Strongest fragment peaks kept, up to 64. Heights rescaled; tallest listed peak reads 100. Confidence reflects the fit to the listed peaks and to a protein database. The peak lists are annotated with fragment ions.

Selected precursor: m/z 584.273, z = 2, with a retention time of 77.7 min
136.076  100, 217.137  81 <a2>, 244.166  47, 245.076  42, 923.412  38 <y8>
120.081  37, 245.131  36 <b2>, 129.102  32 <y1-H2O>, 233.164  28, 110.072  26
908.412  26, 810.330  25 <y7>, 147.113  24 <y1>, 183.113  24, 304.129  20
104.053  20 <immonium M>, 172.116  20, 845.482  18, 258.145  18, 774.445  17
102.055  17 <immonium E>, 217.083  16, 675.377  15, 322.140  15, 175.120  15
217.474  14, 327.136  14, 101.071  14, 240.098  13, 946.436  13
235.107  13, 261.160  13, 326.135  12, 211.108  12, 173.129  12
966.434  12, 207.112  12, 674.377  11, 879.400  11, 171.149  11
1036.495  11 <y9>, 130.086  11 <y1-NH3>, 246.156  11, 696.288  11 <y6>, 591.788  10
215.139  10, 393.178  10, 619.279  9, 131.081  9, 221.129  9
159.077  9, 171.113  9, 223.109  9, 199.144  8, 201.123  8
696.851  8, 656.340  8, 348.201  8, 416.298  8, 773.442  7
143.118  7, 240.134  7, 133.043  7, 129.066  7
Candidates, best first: {"MLLNSSMEDK": "almost certain, 98%"}
Matched intensity: 26%
Protein's organism: Homo sapiens
Observed mass: 1166.531 Da
Specificity: one end was not made by the enzyme
Order not fixed by the main ion series: S5-D9

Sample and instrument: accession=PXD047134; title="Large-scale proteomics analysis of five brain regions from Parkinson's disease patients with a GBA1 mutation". Origin (species): Homo sapiens. Non-targeted proteomics of post-mortem brain tissue from Parkinson's disease patients with a GBA1 mutation, idiopathic Parkinson's disease patients and matched controls. The study asks how protein levels and pathways differ between these groups across five brain regions. The sample: material: brain tissue; clinical group: control. The peptides result from digestion with trypsin. Peptides were fragmented with HCD and the spectra were recorded on Q Exactive HF.